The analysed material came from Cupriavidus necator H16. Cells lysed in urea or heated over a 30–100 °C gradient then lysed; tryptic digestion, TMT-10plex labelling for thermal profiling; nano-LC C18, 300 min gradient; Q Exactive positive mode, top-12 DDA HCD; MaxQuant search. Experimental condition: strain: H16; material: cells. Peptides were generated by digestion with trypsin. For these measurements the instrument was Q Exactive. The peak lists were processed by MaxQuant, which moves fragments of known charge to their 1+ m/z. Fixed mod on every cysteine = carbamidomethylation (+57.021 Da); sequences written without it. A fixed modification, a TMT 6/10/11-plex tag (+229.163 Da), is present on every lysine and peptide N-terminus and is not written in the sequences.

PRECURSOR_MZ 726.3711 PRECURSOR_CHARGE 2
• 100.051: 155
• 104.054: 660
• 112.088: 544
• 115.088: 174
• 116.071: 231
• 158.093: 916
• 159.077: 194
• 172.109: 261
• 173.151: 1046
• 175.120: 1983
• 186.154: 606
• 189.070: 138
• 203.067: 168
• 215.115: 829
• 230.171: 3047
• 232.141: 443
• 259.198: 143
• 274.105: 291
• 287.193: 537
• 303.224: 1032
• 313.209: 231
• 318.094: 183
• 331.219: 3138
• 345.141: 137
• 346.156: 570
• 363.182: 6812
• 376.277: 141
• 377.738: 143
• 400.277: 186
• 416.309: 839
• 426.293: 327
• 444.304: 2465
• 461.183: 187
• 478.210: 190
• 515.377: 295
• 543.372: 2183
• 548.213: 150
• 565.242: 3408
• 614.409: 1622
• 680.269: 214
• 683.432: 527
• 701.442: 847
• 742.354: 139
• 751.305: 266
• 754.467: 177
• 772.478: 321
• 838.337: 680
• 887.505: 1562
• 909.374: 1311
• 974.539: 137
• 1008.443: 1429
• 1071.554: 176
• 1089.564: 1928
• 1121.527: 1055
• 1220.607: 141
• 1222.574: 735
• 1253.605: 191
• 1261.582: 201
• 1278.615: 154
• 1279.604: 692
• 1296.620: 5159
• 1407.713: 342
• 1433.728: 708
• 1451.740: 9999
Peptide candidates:
- TIVASADSDMGR, very high, 99%
Formula: C56[13C]4H103N16[15N]O22S
Share of listed intensity explained: 81%
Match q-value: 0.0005
Source protein: 2-oxoglutarate dehydrogenase E1 component (odhA, Q59106)
Taxon: Cupriavidus necator
Stretches of unproven order: none
Assigned peaks: 175.120 [y1], 232.141 [y2], 363.182 [y3], 478.210 [y4], 565.242 [y5], 680.269 [y6], 751.305 [y7], 838.337 [y8], 909.374 [y9], 1008.443 [y10], 1121.527 [y11], 331.219 [b1], 444.304 [b2], 543.372 [b3], 614.409 [b4], 701.442 [b5], 772.478 [b6], 887.505 [b7], 974.539 [b8], 1089.564 [b9], 1220.607 [b10], 158.093 [y1-NH3], 215.115 [y2-NH3], 346.156 [y3-NH3], 461.183 [y4-NH3], 548.213 [y5-NH3], 426.293 [b2-H2O], 683.432 [b5-H2O], 754.467 [b6-H2O], 1071.554 [b9-H2O], 303.224 [a1], 416.309 [a2], 515.377 [a3], 1451.740 [precursor], 159.077 [int(AS)], 189.070 [int(MG)], 203.067 [int(DS)], 274.105 [int(SAD)], 318.094 [int(DSD)], 345.141 [int(ASAD)], 104.054 [Imm-M], 112.088 [Imm-R-NH3], 230.171 [intact tag]